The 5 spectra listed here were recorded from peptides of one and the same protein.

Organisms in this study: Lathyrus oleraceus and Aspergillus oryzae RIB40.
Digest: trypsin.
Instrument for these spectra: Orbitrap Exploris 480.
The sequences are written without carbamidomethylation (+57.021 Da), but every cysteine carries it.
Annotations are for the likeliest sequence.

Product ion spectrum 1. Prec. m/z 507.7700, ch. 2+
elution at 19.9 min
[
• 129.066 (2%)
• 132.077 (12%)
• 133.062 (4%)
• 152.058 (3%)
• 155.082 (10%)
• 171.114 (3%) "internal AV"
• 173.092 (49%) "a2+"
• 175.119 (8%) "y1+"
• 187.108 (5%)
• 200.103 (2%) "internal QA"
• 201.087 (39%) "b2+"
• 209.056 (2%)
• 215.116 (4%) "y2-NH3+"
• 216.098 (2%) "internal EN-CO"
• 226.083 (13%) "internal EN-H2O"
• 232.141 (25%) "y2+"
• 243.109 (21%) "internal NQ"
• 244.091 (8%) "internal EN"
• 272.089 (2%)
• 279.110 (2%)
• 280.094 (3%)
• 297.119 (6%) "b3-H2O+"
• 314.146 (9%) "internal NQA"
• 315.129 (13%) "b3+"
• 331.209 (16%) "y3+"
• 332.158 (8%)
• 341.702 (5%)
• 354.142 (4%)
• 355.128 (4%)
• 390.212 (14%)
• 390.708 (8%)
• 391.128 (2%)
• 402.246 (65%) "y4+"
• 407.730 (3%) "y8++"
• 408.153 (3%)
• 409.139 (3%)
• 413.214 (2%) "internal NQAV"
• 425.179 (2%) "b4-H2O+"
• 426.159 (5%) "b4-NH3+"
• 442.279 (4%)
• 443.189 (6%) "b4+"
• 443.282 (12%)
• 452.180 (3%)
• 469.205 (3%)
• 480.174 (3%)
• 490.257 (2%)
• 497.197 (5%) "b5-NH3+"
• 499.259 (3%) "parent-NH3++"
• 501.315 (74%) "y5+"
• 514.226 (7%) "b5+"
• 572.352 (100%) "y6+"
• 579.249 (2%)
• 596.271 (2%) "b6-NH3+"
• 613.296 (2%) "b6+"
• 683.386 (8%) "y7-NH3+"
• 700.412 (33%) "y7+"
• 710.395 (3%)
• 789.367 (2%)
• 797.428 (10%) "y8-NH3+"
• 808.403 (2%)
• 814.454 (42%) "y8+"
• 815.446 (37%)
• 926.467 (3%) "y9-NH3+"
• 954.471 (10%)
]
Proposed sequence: AENQAVAVGR, high, 99%

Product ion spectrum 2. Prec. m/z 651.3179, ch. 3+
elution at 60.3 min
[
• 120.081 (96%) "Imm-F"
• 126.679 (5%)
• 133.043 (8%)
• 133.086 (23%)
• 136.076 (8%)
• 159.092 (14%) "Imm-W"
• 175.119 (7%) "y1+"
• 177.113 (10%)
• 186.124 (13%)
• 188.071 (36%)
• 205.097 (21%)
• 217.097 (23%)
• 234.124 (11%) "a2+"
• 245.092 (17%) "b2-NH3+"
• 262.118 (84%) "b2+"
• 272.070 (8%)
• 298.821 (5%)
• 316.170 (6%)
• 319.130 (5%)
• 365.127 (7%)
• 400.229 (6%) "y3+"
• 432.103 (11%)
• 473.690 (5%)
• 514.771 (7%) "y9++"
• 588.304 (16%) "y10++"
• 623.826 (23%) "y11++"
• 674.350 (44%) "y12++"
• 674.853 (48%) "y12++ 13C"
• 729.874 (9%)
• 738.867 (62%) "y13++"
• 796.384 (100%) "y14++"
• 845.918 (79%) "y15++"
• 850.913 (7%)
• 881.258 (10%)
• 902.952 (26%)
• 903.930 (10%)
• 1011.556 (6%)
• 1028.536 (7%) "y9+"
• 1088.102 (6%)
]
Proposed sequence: FNVDETAFTGAWGRPQR, high, 99%

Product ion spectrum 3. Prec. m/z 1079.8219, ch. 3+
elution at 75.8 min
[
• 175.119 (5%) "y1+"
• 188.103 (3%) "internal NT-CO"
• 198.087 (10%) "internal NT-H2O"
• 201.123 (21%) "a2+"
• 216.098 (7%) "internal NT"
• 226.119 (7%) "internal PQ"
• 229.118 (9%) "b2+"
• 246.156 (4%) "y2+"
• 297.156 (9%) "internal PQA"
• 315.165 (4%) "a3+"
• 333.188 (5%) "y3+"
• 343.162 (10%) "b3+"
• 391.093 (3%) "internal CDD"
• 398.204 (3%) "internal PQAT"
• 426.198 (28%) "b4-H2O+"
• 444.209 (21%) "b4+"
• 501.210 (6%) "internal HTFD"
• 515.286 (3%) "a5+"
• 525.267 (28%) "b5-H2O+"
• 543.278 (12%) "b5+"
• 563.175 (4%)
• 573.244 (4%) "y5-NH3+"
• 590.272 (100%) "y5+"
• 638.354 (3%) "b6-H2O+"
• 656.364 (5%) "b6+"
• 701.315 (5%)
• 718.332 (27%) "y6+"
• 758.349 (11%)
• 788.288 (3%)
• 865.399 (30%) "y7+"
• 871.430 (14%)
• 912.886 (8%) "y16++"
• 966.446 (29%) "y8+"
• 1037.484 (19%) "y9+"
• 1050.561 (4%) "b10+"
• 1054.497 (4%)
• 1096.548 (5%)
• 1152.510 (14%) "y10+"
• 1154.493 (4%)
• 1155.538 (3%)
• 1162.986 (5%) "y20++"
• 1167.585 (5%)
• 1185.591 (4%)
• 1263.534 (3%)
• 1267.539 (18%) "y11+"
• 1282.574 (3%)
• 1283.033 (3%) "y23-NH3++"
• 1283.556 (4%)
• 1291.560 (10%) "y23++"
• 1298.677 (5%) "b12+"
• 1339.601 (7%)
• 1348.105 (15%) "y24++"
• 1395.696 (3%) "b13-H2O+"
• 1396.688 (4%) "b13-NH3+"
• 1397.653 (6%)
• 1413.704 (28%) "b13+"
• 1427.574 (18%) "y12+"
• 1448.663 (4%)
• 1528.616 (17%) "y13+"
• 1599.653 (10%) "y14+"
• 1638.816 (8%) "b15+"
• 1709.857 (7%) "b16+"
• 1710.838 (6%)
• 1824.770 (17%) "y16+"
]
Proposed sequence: DINTVLGSIHTFDPQATCDDATFQPCSAR, high, 99%

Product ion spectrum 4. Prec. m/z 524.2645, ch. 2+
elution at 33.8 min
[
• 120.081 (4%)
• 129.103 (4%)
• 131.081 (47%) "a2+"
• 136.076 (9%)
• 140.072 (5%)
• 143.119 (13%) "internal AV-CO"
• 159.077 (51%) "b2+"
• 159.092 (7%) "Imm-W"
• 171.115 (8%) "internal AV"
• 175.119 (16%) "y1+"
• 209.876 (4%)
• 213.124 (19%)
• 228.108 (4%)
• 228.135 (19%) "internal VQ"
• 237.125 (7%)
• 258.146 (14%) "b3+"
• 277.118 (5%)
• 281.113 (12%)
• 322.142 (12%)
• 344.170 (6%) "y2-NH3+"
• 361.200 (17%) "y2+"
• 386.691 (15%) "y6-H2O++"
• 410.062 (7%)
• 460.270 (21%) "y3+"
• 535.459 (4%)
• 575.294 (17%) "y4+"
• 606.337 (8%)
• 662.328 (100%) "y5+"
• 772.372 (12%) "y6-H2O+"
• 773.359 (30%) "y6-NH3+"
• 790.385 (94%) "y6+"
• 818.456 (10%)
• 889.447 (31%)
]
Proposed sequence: SAVQSDVWR, high, 99%

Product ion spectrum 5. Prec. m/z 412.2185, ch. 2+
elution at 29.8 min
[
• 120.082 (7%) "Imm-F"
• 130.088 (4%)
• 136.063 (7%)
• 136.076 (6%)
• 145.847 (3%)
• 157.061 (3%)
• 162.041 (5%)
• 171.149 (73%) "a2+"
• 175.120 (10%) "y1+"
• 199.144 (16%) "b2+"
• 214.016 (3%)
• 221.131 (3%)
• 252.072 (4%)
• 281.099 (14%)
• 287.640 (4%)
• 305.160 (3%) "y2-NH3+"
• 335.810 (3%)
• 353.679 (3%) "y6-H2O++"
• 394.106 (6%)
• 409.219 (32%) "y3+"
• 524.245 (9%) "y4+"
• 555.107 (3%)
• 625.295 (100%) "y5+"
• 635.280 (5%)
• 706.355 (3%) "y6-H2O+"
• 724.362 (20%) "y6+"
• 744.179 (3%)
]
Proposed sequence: VVTDSFR, high, 99%

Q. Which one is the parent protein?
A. Glucoamylase (glaA, P36914, Aspergillus oryzae).

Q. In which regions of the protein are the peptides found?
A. FNVDETAFTGAWGRPQR (135-151), DINTVLGSIHTFDPQATCDDATFQPCSAR (271-299), VVTDSFR (306-312), AENQAVAVGR (322-331), SAVQSDVWR (604-612).

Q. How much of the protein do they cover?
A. The sequence coverage is 72 of 612 residues, equal to 12%.